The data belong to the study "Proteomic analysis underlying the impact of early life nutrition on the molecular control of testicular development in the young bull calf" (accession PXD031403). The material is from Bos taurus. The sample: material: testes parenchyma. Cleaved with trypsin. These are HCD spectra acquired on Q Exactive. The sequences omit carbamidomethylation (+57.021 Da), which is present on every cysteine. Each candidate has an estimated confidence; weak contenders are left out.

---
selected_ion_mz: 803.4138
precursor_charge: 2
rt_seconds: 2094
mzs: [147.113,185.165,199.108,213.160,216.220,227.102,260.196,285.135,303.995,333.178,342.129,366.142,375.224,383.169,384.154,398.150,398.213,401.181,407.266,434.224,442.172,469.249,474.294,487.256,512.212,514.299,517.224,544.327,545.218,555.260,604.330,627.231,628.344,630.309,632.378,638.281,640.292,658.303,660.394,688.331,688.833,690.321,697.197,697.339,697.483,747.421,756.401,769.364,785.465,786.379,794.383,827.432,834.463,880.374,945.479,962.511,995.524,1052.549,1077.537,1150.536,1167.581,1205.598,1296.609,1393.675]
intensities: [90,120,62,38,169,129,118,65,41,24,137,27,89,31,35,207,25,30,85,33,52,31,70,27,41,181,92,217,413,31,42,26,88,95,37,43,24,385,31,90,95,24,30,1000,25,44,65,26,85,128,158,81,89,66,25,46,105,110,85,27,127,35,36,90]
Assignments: 147.113 [y1 +K], 514.299 [y5], 628.344 [y6 +N], 756.401 [y7 +Q], 827.432 [y8 +A], 995.524 [y10 +PA], 1052.549 [y11 +G], 1167.581 [y12 +D], 1296.609 [y13 +E], 1393.675 [y14 +P], 697.339 [y14²⁺], 213.160 [b2 +VI], 1150.536 [y12-NH3], 640.292 [y13-NH3²⁺], 688.331 [y14-H2O²⁺], 688.833 [y14-NH3²⁺], 185.165 [a2], 342.129 [internal-PED], 383.169 [internal-NPGN]
Candidate: VIPEDGPAAQNPGNVK
Confidence in the match: confident
Modifications: none | Chemical formula: C69H112N20O24 | Explained intensity: 41% | Bond coverage: 10 of 15 | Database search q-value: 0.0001 | Neutral mass: 1604.813 Da | Order not fixed by the main ion series: V1-I2, P7-A8, P12-V15